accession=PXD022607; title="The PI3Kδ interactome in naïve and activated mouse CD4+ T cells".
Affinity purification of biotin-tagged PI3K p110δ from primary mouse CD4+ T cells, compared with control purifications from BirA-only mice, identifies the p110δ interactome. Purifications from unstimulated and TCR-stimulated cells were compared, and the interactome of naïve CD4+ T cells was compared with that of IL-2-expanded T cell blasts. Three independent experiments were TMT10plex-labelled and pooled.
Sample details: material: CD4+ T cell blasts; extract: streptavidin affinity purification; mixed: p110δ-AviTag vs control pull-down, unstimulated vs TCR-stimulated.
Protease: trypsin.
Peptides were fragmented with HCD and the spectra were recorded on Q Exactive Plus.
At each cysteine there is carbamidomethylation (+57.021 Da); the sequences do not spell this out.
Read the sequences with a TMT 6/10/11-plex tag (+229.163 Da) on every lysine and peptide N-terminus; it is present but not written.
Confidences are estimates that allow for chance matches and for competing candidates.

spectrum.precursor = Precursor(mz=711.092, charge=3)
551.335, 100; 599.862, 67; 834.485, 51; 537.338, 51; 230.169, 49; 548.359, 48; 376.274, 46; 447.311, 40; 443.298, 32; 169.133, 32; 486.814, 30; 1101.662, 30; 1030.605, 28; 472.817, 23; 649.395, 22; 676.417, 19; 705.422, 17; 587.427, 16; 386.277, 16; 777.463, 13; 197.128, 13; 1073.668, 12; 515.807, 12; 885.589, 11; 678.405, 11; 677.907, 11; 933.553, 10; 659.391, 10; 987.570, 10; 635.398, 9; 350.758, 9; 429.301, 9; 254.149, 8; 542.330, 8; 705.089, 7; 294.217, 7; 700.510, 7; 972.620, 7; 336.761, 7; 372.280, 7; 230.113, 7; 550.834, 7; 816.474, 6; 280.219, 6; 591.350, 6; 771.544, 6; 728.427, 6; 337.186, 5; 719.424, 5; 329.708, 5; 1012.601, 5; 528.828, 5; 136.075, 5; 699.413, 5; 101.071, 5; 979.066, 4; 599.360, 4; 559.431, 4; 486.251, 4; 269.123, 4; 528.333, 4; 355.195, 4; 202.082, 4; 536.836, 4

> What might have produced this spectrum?
KLANSEPVGTQTAK
Assignment confidence: very high

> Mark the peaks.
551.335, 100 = b6^2; 599.862, 67 = b7^2; 834.485, 51 = y6; 537.338, 51 = none; 230.169, 49 = intact tag; 548.359, 48 = y3; 376.274, 46 = y1; 447.311, 40 = y2; 443.298, 32 = b4^2; 169.133, 32 = internal PV-CO; 486.814, 30 = b5^2; 1101.662, 30 = b6; 1030.605, 28 = y8; 472.817, 23 = none; 649.395, 22 = b8^2; 676.417, 19 = y4; 705.422, 17 = prec-NH3^3; 587.427, 16 = b1; 386.277, 16 = b3^2; 777.463, 13 = y5; 197.128, 13 = internal PV; 1073.668, 12 = a6; 515.807, 12 = y8^2; 885.589, 11 = b4; 678.405, 11 = b9^2 iso1; 677.907, 11 = b9^2; 933.553, 10 = y7; 659.391, 10 = y4-NH3; 987.570, 10 = none; 635.398, 9 = none; 350.758, 9 = b2^2; 429.301, 9 = y2-H2O; 254.149, 8 = internal PVG; 542.330, 8 = b6-H2O^2; 705.089, 7 = prec-H2O^3; 294.217, 7 = b1^2; 700.510, 7 = b2; 972.620, 7 = b5; 336.761, 7 = none; 372.280, 7 = none; 230.113, 7 = internal TQ; 550.834, 7 = none; 816.474, 6 = y6-H2O; 280.219, 6 = none; 591.350, 6 = b7-NH3^2; 771.544, 6 = b3; 728.427, 6 = b10^2; 337.186, 5 = none; 719.424, 5 = b10-H2O^2; 329.708, 5 = y4-H2O^2; 1012.601, 5 = y8-H2O; 528.828, 5 = none; 136.075, 5 = none; 699.413, 5 = none; 101.071, 5 = immonium Q; 979.066, 4 = none; 599.360, 4 = none; 559.431, 4 = a1; 486.251, 4 = none; 269.123, 4 = none; 528.333, 4 = none; 355.195, 4 = internal PVGT; 202.082, 4 = internal NS; 536.836, 4 = none

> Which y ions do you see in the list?
y1, y2, y3, y4, y5, y6, y7 and y8.

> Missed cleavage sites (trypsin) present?
The missed-cleavage count is 1, with no cut after K1.

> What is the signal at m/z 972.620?
m/z 972.620: b5, the first 5 residues (KLANS), charge 1+.

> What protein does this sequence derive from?
Microtubule-actin cross-linking factor 1, isoforms 6/7 (Macf1, Q69ZZ9), residues 1288 to 1301.